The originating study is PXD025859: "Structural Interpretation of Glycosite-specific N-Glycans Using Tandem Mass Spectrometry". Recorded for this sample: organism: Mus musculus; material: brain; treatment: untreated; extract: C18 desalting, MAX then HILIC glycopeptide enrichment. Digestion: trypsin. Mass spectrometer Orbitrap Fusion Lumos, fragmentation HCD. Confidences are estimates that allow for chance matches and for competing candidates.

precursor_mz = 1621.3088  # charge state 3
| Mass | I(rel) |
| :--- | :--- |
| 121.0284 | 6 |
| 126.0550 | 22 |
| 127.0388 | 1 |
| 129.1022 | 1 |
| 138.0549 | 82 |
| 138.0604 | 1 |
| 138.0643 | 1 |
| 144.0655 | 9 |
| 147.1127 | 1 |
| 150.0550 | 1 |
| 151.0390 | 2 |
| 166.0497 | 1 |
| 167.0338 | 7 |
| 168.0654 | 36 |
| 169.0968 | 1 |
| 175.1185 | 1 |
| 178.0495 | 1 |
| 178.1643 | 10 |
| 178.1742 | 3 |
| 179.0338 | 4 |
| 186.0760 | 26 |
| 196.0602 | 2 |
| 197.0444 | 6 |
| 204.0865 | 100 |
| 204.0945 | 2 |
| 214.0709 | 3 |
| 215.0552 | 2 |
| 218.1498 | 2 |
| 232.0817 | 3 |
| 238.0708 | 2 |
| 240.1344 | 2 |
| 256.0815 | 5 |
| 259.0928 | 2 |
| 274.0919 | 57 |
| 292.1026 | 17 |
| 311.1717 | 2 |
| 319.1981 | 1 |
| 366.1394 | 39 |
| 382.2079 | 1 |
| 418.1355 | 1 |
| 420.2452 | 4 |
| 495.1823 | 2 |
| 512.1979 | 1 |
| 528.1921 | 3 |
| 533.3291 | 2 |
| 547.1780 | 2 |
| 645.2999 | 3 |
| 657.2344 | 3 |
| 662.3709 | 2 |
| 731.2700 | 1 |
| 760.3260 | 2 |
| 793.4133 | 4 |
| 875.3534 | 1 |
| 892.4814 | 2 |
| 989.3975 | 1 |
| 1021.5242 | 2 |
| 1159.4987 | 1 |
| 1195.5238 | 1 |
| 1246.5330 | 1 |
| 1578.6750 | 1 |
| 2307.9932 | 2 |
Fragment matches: none
Top hit: no reliable match
Precursor neutral mass: 4860.905 Da